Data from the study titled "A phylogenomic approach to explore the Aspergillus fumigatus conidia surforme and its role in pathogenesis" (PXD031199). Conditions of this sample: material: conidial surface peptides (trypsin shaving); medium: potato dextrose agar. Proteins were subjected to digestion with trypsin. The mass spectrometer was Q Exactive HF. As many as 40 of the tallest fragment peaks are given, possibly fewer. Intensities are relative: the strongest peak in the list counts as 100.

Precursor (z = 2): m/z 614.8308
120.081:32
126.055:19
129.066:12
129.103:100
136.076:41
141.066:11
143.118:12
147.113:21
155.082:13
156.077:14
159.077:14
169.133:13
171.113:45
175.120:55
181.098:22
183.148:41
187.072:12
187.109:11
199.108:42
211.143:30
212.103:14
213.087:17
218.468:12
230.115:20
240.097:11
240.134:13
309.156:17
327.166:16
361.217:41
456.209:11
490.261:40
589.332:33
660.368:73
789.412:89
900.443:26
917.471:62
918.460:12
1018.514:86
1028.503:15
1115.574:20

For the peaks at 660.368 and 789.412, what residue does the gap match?
The two peaks differ by 129.044; this matches glutamate (E), residue mass 129.043.

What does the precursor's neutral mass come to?
1227.647 Da, calculated as (m/z − 1.00728) × 2.

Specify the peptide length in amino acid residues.
11 residues long.

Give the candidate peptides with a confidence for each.
1) LPTQEAVESVR (confident)

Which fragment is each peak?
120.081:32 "?"
126.055:19 "?"
129.066:12 "?"
129.103:100 "?"
136.076:41 "?"
141.066:11 "?"
143.118:12 "internal AV-CO"
147.113:21 "?"
155.082:13 "?"
156.077:14 "?"
159.077:14 "?"
169.133:13 "?"
171.113:45 "internal AV"
175.120:55 "y1"
181.098:22 "internal PT-H2O"
183.148:41 "a2"
187.072:12 "?"
187.109:11 "internal SV"
199.108:42 "internal PT"
211.143:30 "b2"
212.103:14 "internal TQ-H2O"
213.087:17 "?"
218.468:12 "?"
230.115:20 "internal TQ"
240.097:11 "?"
240.134:13 "?"
309.156:17 "internal PTQ-H2O"
327.166:16 "internal PTQ"
361.217:41 "y3"
456.209:11 "internal PTQE"
490.261:40 "y4"
589.332:33 "y5"
660.368:73 "y6"
789.412:89 "y7"
900.443:26 "y8-NH3"
917.471:62 "y8"
918.460:12 "?"
1018.514:86 "y9"
1028.503:15 "?"
1115.574:20 "y10"